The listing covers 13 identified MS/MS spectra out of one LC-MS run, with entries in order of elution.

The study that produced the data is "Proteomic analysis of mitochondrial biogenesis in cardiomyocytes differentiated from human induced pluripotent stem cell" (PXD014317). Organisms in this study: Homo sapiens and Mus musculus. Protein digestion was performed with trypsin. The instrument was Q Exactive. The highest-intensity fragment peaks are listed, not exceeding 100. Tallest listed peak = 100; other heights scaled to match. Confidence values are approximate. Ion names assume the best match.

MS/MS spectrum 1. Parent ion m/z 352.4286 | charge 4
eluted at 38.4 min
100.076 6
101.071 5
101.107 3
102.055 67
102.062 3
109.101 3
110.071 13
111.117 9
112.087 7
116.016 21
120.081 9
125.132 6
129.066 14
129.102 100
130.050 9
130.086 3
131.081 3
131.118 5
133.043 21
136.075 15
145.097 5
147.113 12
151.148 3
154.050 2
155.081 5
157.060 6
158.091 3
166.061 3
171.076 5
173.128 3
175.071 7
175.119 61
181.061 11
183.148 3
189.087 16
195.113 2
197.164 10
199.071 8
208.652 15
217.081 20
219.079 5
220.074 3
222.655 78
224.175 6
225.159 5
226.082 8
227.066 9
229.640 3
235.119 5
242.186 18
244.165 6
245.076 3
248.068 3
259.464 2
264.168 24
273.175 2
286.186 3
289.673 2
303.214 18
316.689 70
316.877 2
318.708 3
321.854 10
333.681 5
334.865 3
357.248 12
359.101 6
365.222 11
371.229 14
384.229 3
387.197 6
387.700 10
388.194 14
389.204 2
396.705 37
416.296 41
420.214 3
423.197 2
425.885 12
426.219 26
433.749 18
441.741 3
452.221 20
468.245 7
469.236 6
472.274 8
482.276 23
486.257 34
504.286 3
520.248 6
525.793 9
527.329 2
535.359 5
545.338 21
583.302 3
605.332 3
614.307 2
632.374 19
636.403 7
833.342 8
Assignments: 175.119 y1 +R, 303.214 y2 +K, 416.296 y3 +L, 208.652 y3++, 545.338 y4 +E, 273.175 y4++, 632.374 y5 +S, 316.689 y5++, 396.705 y6++ +C(+57.02), 242.186 b2 +KL, 371.229 b3 +E, 486.257 b4 +D, 158.091 y1-NH3, 286.186 y2-NH3, 527.329 y4-H2O, 264.168 y4-H2O++, 387.700 y6-H2O++, 388.194 y6-NH3++, 452.221 y7-H2O++, 224.175 b2-H2O, 225.159 b2-NH3, 468.245 b4-H2O, 235.119 b4-NH3++, 101.107 a1, 102.055 imm. E, 112.087 imm. R-NH3, 133.043 imm. C(cam)
Sequences that fit:
1. KLEDEC(+57.02)SELKR - 99%

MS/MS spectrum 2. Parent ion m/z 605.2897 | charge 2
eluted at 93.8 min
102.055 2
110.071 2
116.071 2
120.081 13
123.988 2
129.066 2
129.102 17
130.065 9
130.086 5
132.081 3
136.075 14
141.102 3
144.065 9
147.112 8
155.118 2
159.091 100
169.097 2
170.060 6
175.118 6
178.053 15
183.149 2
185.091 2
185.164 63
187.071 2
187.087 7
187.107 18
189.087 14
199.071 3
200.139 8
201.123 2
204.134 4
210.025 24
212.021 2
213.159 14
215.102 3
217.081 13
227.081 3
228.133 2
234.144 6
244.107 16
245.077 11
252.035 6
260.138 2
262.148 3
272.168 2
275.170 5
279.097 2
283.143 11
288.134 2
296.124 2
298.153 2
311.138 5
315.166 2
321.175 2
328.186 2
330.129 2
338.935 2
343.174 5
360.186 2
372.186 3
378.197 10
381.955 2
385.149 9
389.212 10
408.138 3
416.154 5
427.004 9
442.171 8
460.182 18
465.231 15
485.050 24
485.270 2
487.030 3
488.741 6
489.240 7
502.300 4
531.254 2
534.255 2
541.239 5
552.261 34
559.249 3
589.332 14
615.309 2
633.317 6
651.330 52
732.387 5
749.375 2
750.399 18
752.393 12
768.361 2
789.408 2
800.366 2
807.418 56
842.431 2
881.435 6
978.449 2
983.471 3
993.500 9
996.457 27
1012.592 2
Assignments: 147.112 y1 +K, 234.144 y2 +S, 321.175 y3 +S, 378.197 y4 +G, 465.231 y5 +S, 552.261 y6 +S, 651.330 y7 +V, 750.399 y8 +V, 807.418 y9 +G, 993.500 y10 +W, 217.081 b2 +DT, 460.182 b4 +WG, 559.249 b5 +V, 129.102 y1-H2O, 130.086 y1-NH3, 360.186 y4-H2O, 534.255 y6-H2O, 633.317 y7-H2O, 732.387 y8-H2O, 789.408 y9-H2O, 488.741 y10-NH3++, 199.071 b2-H2O, 385.149 b3-H2O, 442.171 b4-H2O, 541.239 b5-H2O, 189.087 a2, 531.254 a5, 169.097 VS-H2O internal, 187.107 VS internal, 244.107 WG internal, 260.138 TW-CO internal, 288.134 TW internal, 343.174 WGV internal, 159.091 imm. W, 489.240 y10-NH3++ isotope
Sequences that fit:
1. DTWGVVSSGSSK - 99%
Likely co-fragmented peptide: LVDEYSLNAGK [z=2] - 204.134 y2, 213.159 b2, 275.170 y3, 328.186 b3, 389.212 y4, 502.300 y5, 589.332 y6, 752.393 y7, 881.435 y8, 996.457 y9

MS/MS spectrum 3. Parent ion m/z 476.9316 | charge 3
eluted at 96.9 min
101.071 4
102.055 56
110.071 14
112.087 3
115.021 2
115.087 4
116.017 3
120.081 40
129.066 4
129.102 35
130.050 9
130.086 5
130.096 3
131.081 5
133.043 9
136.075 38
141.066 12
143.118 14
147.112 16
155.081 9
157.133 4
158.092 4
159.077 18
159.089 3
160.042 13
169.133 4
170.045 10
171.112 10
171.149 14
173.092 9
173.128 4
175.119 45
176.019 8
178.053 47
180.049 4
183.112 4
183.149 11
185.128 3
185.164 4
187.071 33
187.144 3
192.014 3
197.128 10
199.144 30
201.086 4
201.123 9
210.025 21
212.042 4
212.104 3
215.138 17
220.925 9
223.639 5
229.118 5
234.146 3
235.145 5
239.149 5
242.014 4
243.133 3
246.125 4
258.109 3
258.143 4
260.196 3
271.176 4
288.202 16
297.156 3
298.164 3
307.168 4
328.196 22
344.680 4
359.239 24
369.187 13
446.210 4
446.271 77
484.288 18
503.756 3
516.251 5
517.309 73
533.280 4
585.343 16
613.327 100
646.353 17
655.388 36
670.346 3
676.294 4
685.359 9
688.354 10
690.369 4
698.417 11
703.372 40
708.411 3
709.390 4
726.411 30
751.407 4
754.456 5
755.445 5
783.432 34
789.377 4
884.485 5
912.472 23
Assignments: 175.119 y1 +R, 288.202 y2 +L, 359.239 y3 +A, 446.271 y4 +S, 223.639 y4++, 517.309 y5 +A, 646.353 y6 +E, 703.372 y7 +G, 484.288 b4, 613.327 b5 +E, 307.168 b5++, 726.411 b6 +L, 783.432 b7 +G, 912.472 b8 +E, 158.092 y1-NH3, 271.176 y2-NH3, 685.359 y7-H2O, 239.149 b2-NH3, 120.081 b2-NH3++, 298.164 b5-H2O++, 709.390 b6-NH3, 698.417 a6, 884.485 a8, 131.081 AS-CO internal, 141.066 AS-H2O internal, 143.118 LG-CO internal, 157.133 AL-CO internal, 159.077 AS internal, 171.112 LG internal, 173.092 EA-CO internal, 185.128 AL internal, 187.071 GE internal, 201.086 EA internal, 201.123 VE-CO internal, 215.138 EL-CO internal, 229.118 VE internal, 243.133 EL internal, 258.109 GEA internal, 102.055 imm. E, 112.087 imm. R-NH3
Sequences that fit:
1. VRVEELGEASALR - 99%

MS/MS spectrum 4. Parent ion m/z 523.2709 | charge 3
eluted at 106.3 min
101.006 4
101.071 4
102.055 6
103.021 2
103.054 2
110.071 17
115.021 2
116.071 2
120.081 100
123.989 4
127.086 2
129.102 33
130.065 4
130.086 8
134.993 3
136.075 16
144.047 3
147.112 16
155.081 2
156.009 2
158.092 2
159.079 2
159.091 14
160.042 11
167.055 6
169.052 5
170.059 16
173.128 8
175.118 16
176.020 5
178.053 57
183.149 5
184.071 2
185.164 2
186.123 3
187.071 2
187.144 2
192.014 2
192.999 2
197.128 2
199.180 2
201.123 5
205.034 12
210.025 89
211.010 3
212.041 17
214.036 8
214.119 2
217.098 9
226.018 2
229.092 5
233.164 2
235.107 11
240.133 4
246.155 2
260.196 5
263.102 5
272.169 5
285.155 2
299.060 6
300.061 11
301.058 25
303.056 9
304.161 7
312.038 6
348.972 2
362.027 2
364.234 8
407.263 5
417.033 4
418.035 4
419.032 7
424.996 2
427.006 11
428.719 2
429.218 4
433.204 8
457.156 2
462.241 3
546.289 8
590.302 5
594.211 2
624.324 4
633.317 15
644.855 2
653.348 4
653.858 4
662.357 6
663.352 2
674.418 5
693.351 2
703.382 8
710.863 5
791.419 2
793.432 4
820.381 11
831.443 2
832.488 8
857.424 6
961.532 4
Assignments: 147.112 y1 +K, 260.196 y2 +I, 407.263 y3 +F, 674.418 y6 +GPI, 832.488 y8 +GT, 961.532 y9 +E, 653.348 y12++ +SEK, 710.863 y13++ +D, 263.102 b2 +FD, 129.102 y1-H2O, 130.086 y1-NH3, 235.107 a2, 102.055 imm. E, 120.081 imm. F
Sequences that fit:
1. FDSEKEGTGPIFIK - 99%

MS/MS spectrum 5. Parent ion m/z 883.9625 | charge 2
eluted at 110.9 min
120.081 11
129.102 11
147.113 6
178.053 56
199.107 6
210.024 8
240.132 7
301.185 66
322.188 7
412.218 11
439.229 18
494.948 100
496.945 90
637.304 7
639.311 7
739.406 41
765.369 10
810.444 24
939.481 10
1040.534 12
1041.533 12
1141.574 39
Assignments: 147.113 y1 +K, 301.185 y3 +PG, 739.406 y8, 810.444 y9 +A, 939.481 y10 +E, 1040.534 y11 +T, 1141.574 y12 +T, 412.218 b5, 129.102 y1-H2O, 240.132 b3-H2O, 439.229 PAAAQ internal, 1041.533 y11 isotope
Sequences that fit:
1. GSLGPTLTTEAPAAAQPGK - 90%

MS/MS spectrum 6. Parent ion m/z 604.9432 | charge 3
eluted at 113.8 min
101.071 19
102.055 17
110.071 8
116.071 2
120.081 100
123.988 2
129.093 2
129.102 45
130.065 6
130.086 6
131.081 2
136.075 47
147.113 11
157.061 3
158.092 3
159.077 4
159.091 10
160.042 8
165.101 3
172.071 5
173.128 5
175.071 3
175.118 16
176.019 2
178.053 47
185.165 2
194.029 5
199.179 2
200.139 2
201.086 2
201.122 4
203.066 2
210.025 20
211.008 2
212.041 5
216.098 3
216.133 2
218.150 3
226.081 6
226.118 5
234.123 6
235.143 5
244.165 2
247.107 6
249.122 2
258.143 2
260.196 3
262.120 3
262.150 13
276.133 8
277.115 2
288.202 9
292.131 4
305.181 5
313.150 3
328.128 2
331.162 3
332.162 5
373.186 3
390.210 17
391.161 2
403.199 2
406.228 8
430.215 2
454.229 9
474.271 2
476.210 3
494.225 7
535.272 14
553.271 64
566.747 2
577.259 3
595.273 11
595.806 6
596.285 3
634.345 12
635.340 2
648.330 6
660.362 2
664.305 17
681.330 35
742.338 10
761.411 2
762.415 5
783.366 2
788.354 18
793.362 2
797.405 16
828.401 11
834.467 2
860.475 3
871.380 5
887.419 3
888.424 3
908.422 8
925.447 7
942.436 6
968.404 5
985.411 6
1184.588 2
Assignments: 175.118 y1 +R, 262.150 y2 +S, 390.210 y3 +Q, 553.271 y4 +Y, 681.330 y5 +Q, 828.401 y6 +F, 942.436 y7 +N, 203.066 b2 +SD, 331.162 b3 +K, 494.225 b4 +Y, 595.273 b5 +T, 742.338 b6 +F, 871.380 b7 +E, 985.411 b8 +N, 566.747 b9++ +F, 158.092 y1-NH3, 373.186 y3-NH3, 664.305 y5-NH3, 332.162 y5-H2O++, 313.150 b3-H2O, 476.210 b4-H2O, 577.259 b5-H2O, 968.404 b8-NH3, 175.071 a2, 216.098 QS internal, 234.123 NF-CO internal, 249.122 TF internal, 262.120 NF internal, 276.133 FQ internal, 277.115 FE internal, 391.161 FEN internal, 101.071 imm. Q, 102.055 imm. E, 120.081 imm. F, 136.075 imm. Y
Sequences that fit:
1. SDKYTFENFQYQSR - 99%

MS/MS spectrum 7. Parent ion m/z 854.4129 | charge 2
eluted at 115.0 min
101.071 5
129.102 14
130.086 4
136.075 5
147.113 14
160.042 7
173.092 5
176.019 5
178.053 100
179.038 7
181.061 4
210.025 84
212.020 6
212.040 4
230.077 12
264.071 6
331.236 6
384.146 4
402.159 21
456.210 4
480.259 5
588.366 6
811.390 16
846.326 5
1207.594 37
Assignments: 147.113 y1 +K, 331.236 y3 +AL, 588.366 y6 +GSI, 1207.594 y12, 173.092 b2 +AT, 402.159 b4 +ND, 129.102 y1-H2O, 130.086 y1-NH3, 384.146 b4-H2O
Sequences that fit:
1. ATNDVGSDTC(+57.02)VGSIALK - 90%

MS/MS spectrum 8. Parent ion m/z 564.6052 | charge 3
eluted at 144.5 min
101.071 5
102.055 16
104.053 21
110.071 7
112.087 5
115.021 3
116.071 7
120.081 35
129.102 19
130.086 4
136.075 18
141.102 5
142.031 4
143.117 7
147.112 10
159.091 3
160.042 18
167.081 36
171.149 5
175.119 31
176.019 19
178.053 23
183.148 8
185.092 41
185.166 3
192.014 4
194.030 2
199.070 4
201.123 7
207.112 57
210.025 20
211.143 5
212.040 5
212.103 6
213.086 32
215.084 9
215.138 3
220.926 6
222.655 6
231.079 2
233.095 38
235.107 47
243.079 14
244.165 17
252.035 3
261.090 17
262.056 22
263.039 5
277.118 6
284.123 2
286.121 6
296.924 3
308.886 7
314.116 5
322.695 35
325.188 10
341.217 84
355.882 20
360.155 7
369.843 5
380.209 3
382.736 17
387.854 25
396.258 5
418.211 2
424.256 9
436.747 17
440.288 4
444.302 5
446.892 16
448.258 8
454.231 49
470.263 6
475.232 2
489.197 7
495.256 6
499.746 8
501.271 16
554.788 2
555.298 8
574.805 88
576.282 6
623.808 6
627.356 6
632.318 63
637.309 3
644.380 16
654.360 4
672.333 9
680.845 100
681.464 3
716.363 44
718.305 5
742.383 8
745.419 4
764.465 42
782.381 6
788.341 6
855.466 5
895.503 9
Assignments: 175.119 y1 +R, 444.302 y3 +LR, 222.655 y3++, 644.380 y5 +AE, 322.695 y5++, 380.209 y6++ +D, 436.747 y7++ +L, 501.271 y8++ +E, 574.805 y9++ +F, 632.318 y10++ +D, 680.845 y11++ +P, 454.231 y11+++, 716.363 y12++ +A, 261.090 b2 +EM, 627.356 y5-NH3, 742.383 y6-NH3, 855.466 y7-NH3, 623.808 y10-NH3++, 672.333 y11-NH3++, 243.079 b2-H2O, 314.116 b3-H2O, 102.055 a1, 233.095 a2, 284.123 APD internal, 360.155 PDF internal, 489.197 PDFE internal, 104.053 imm. M, 112.087 imm. R-NH3, 120.081 imm. F
Sequences that fit:
1. EMAPDFELDAELRR - 99%

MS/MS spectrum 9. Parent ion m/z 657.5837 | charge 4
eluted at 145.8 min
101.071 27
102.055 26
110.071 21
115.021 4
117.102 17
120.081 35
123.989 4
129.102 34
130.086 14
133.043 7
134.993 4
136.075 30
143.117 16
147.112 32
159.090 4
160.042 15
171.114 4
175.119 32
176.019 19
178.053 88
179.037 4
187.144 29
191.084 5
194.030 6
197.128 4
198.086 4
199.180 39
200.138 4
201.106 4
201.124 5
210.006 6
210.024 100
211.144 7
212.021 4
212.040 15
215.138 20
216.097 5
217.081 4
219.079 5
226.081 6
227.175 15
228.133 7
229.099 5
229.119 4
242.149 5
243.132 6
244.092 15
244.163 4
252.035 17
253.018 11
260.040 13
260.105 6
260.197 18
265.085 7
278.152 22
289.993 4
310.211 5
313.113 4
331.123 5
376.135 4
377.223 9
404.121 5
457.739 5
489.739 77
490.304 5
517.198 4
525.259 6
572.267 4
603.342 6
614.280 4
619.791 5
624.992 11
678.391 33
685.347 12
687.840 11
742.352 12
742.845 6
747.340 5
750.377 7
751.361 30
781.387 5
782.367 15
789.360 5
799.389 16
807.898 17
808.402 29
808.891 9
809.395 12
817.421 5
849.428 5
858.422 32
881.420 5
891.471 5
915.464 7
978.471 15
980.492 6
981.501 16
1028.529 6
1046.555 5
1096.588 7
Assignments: 147.112 y1 +K, 278.152 y2 +M, 377.223 y3 +V, 490.304 y4 +L, 891.471 y7 +YTH, 1028.529 y8 +H, 751.361 y12++, 807.898 y13++ +I, 858.422 y14++ +T, 227.175 b2 +LL, 685.347 b6, 799.389 b7 +N, 129.102 y1-H2O, 130.086 y1-NH3, 742.352 y12-H2O++, 742.845 y12-NH3++, 781.387 b7-H2O, 782.367 b7-NH3, 199.180 a2, 313.113 NSE-H2O internal, 331.123 NSE internal, 101.071 imm. Q, 102.055 imm. E, 110.071 imm. H, 136.075 imm. Y, 808.402 y13++ isotope
Sequences that fit:
1. LLQNSENITIENTEHYTHLVMK - 99%

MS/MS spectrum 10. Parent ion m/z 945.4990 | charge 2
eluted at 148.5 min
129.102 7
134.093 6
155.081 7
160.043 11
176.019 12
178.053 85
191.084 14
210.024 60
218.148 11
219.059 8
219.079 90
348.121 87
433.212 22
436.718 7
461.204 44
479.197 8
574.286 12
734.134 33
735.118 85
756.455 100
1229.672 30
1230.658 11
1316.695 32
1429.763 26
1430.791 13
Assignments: 218.148 y2 +AK, 756.455 y7, 1229.672 y12, 1316.695 y13 +S, 1429.763 y14 +L, 219.079 b2 +M(+15.99)A, 348.121 b3 +E, 461.204 b4 +I, 574.286 b5 +L, 129.102 y1-H2O, 155.081 b2-CH4SO, 191.084 a2
Sequences that fit:
1. M(+15.99)AEILSGTESVPLTQVAK - 90%

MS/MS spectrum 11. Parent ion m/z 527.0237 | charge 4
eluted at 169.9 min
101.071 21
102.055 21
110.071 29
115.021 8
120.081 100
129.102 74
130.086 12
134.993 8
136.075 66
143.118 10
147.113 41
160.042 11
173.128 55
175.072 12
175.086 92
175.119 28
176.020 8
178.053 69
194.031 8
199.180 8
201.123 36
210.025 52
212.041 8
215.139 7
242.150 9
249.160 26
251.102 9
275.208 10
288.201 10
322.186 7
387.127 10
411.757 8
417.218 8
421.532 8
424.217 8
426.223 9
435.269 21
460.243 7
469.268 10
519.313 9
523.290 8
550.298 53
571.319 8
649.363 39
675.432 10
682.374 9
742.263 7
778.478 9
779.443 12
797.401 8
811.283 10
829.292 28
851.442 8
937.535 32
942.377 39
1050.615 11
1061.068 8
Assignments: 147.113 y1 +K, 275.208 y2 +K, 675.432 y6, 411.757 y7++ +F, 937.535 y8 +D, 469.268 y8++, 1050.615 y9 +L, 201.123 b2 +IS, 942.377 b9, 129.102 y1-H2O, 130.086 y1-NH3, 173.128 a2, 102.055 imm. E, 110.071 imm. H, 120.081 imm. F
Sequences that fit:
1. ISDSHEDTGILDFSSLLKK - 90%

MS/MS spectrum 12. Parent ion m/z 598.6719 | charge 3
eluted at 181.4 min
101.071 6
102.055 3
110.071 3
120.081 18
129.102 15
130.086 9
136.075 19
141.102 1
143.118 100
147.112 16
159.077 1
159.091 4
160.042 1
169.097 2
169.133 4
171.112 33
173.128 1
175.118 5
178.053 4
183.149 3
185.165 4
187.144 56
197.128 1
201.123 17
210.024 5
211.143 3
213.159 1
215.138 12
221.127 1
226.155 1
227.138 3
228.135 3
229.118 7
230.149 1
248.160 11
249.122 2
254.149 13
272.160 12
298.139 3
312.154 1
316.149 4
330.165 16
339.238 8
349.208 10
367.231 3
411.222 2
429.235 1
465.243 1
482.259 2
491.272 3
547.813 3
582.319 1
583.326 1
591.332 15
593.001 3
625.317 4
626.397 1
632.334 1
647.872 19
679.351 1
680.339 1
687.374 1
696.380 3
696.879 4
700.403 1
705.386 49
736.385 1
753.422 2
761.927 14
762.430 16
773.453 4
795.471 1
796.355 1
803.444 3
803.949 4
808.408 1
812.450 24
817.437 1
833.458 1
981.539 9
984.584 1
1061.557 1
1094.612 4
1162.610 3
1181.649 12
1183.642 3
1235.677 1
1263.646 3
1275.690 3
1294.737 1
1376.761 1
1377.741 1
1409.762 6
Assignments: 147.112 y1 +K, 981.539 y8, 491.272 y8++, 1094.612 y9 +L, 547.813 y9++, 1181.649 y10 +S, 591.332 y10++, 1294.737 y11 +L, 647.872 y11++, 201.123 b2 +SL, 700.403 b6, 129.102 y1-H2O, 130.086 y1-NH3, 482.259 y8-H2O++, 582.319 y10-H2O++, 795.471 b7-H2O, 173.128 a2, 593.001 p-NH3+++, 101.071 imm. Q, 110.071 imm. H, 159.091 imm. W
Sequences that fit:
1. SLLWLSLAHNRIQDK - 90%

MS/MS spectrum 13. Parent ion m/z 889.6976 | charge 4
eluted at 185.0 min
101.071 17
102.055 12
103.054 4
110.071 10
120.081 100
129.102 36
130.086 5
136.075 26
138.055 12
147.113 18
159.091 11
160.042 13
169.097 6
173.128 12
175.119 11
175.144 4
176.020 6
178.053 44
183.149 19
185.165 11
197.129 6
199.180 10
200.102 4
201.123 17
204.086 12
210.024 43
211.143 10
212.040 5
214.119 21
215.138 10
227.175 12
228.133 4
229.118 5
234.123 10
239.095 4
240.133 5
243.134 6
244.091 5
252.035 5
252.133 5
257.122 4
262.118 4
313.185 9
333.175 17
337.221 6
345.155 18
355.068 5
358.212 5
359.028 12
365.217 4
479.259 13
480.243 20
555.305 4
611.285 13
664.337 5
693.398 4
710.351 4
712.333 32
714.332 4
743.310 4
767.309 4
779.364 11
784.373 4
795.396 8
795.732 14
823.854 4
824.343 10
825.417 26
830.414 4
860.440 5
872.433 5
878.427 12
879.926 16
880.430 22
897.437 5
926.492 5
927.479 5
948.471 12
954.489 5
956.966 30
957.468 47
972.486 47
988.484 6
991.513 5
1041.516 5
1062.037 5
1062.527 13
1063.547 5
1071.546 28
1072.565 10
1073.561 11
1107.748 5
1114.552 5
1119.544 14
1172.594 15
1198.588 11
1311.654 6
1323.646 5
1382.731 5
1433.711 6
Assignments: 147.113 y1 +K, 333.175 y3 +GE, 480.243 y4 +F, 611.285 y5 +M, 712.333 y6 +T, 825.417 y7 +L, 972.486 y8 +F, 1071.546 y9 +V, 1172.594 y10 +T, 1433.711 y12 +NF, 1063.547 y19++, 214.119 b2 +VN, 313.185 b3 +V, 926.492 b8, 1041.516 b9 +D, 879.926 b15++, 956.966 b17++ +PG, 1062.037 b19++ +PI, 795.396 b21+++ +NF, 129.102 y1-H2O, 130.086 y1-NH3, 252.133 PGP internal, 365.217 PGPI internal, 479.259 PGPIN internal, 102.055 imm. E, 120.081 imm. F, 795.732 b21+++ isotope, 880.430 b15++ isotope, 957.468 b17++ isotope
Sequences that fit:
1. VNVKNEEIDEM(+15.99)IKEAPGPINFTVFLTMFGEK - 99%